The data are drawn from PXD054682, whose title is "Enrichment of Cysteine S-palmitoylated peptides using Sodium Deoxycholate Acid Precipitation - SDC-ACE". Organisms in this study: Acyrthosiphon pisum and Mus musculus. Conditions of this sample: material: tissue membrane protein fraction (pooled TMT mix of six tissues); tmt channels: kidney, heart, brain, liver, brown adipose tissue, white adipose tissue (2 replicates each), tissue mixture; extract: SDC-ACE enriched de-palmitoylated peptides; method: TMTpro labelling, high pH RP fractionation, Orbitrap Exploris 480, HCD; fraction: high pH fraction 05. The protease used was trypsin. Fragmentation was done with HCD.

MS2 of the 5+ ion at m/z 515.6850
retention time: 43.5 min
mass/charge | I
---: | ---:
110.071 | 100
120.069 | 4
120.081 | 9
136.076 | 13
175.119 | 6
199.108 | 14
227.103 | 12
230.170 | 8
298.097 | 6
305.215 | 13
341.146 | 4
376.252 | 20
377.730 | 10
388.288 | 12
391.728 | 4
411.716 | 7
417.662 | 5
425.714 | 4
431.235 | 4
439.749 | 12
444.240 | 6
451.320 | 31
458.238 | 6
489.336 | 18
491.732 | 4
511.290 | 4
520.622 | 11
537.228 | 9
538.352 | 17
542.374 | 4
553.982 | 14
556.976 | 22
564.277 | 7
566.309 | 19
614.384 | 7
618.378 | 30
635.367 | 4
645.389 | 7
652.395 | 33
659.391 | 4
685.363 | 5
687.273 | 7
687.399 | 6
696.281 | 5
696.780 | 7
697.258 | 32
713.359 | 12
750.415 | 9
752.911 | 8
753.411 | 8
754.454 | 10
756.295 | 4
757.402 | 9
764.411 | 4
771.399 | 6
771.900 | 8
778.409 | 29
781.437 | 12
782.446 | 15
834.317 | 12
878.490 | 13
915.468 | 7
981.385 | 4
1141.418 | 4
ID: (tmtpro)-ALEC(cam)HPDK(tmtpro)HPENSK(tmtpro) (prob. 99%)
PTMs: a TMTpro tag on the N-terminus, carbamidomethylation on C4, a TMTpro tag on K8 and a TMTpro tag on K14; Elemental formula: C93[13C]21H183N25[15N]6O33S; Calculated monoisotopic mass: 2573.3842 Da; Error: +1.7 ppm; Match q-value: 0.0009; Precursor neutral mass: 2573.389 Da
Interpreted peaks:
y1 451.320
y2 538.352
y3 652.395
y4 781.437
y5 878.490
y5++ 439.749
y9+++ 553.982
b1 376.252
b2 489.336
b3 618.378
b4 778.409
b5 915.468
b5++ 458.238
b7++ 564.277
b8+++ 520.622
b9+++ 566.309
y3-NH3 635.367
y4-NH3 764.411
y5-NH3++ 431.235
a4 750.415
int PE-CO 199.108
int PE 227.103
int C(cam)H 298.097
int PEN 341.146
int PDK(tmtpro) 645.389
int HPDK(tmtpro) 782.446
Imm-H 110.071
intact tag 305.215
Probable second peptide in the scan: (tmtpro)-TC(cam)FHC(cam)MAC(cam)R (3+, m/z 516.23): y1 175.119, y4 537.228, y5 697.258, b3 713.359, y6 834.317, y7 981.385, y8 1141.418